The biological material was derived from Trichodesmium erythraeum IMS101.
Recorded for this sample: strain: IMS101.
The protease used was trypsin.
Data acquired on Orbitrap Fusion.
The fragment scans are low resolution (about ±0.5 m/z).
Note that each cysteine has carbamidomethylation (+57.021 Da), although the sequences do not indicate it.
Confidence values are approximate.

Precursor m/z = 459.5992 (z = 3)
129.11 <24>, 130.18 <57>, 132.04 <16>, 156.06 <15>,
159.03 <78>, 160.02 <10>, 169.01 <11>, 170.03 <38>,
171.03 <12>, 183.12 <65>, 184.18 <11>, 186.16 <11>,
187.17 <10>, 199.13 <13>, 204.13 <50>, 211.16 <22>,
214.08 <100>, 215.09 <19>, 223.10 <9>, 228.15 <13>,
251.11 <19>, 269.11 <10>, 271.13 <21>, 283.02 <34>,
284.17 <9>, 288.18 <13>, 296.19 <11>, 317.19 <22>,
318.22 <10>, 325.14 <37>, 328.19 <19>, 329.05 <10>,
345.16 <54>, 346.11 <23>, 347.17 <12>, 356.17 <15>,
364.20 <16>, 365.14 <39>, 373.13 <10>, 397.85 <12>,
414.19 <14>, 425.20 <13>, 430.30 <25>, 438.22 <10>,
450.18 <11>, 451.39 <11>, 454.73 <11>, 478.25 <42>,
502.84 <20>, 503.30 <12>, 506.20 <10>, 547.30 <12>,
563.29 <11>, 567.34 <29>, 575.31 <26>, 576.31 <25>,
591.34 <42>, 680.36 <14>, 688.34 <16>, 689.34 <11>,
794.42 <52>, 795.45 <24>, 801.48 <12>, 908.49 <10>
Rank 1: WWPINLHLIGK
Confidence in the match: very high
Precursor mass error: -0.5 ppm | Matched intensity: 29% | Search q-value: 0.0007 | Organism: Trichodesmium erythraeum | Neutral mass: 1375.776 Da
Peak labels: 159.03 is imm. W, 345.16 is a2, 794.42 is y7, 204.13 is y2, 567.34 is y5, 430.30 is y4, 795.45 is y7 isotope, 129.11 is y1-H2O, 317.19 is y3, 502.84 is y9²⁺, 680.36 is y6, 397.85 is y7²⁺ or y10³⁺, 373.13 is b2